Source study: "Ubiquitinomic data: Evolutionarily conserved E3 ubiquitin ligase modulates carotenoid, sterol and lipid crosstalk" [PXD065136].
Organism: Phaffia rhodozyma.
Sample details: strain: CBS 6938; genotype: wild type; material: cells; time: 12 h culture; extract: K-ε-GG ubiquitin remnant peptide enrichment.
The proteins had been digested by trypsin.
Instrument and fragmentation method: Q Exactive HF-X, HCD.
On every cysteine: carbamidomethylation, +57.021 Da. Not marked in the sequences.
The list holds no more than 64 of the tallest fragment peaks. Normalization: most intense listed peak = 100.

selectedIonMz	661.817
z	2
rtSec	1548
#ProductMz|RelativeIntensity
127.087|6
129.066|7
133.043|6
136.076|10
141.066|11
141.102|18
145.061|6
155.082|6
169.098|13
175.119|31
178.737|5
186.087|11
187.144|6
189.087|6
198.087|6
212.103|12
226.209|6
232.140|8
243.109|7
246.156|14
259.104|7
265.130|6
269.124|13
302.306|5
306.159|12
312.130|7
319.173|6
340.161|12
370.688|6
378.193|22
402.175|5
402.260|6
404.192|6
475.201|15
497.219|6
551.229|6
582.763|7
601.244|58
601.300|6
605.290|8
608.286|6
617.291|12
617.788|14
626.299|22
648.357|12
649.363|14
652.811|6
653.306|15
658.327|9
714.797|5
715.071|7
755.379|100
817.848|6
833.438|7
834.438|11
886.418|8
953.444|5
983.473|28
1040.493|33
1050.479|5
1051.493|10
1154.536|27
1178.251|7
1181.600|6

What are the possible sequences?
APNGPMPGGPQGSR
Reliability: confident

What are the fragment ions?
y8 at 755.379, y11 at 1040.493, y1 at 175.119, y10 at 983.473, y12 at 1154.536, y13²⁺ at 626.299, y8²⁺ at 378.193, a2 at 141.102, parent-NH3²⁺ at 653.306, y13-NH3²⁺ at 617.788, b2 at 169.098, internal-PNG at 269.124, b4 at 340.161, y13-H2O²⁺ at 617.291, internal-PN at 212.103, internal-QG at 186.087, y7 at 658.327, y9 at 886.418, internal-PNGPM at 497.219, internal-GP at 155.082, internal-GS at 145.061, b3-H2O at 265.130, parent-H2O²⁺ at 652.811, internal-GP-CO at 127.087, b6-NH3 at 551.229, y6 at 601.300, y3 at 319.173

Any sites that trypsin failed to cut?
Zero.

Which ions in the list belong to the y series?
y1, y3, y6, y7, y8, y9, y10, y11, y12 and y13.